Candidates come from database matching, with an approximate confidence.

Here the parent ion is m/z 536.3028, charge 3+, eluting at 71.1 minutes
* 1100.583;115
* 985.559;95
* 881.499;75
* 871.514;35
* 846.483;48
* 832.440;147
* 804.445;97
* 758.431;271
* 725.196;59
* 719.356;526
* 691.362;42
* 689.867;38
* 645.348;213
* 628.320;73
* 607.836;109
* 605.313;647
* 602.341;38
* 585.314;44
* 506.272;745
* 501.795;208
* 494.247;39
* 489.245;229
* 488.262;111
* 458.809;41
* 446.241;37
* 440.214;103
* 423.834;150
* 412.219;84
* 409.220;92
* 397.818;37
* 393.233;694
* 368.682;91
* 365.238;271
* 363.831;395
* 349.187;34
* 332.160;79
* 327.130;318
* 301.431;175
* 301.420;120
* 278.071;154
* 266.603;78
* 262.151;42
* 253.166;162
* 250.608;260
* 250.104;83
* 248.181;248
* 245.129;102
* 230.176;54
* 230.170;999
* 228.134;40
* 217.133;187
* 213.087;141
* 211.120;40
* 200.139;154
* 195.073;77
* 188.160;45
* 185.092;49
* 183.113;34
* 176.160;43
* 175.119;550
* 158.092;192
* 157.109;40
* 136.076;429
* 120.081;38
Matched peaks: 230.170 intact tag | 506.272 y4 | 393.233 b1 | 605.313 b3 | 175.119 y1 | 719.356 b4 | 136.076 immonium Y | 327.130 int. PDN | 365.238 a1 | 758.431 y6-NH3 | 489.245 y4-NH3 | 645.348 y5-NH3 | 501.795 y8++ | 158.092 y1-NH3 | 217.133 int. PF-CO | 200.139 int. NL-CO | 832.440 b5 | 213.087 int. PD | 1100.583 y9-NH3 | 488.262 y4-H2O | 607.836 y10++ | 440.214 int. PDNL | 245.129 int. PF | 804.445 a5 | 985.559 y8-NH3 | 409.220 y3 | 332.160 int. PFS | 185.092 int. PD-CO | 691.362 a4 | 262.151 y2 | 228.134 int. NL | 157.109 y1-H2O | 120.081 immonium F | 871.514 y7-NH3
Sequences that fit:
1. (+229.16)-YPDNLLRPFSR (99%)
Calculated mass: 1605.8830 Da | Mass error: +2.2 ppm | Intensity explained: 74% | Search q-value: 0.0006 | Source protein: Receptor-type tyrosine-protein phosphatase N2 (Ptprn2, P80560) | Residues: 209-219 | Organism: Mus musculus | Precursor neutral mass: 1605.887 Da | Residues whose order the peaks leave open: P2-D3, L6-R7

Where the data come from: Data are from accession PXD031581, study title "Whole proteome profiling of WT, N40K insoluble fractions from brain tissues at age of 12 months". Sample species: Mus musculus. The sample: run type: fraction series; material: hippocampus; time: 12 months of age; extract: RIPA-insoluble fraction (8 M urea, 2% SDS); tmt mix: wild type and N40K transgenic; fraction: 25. The sample was digested using trypsin. The mass spectrometer used was Q Exactive HF, with HCD as the fragmentation method.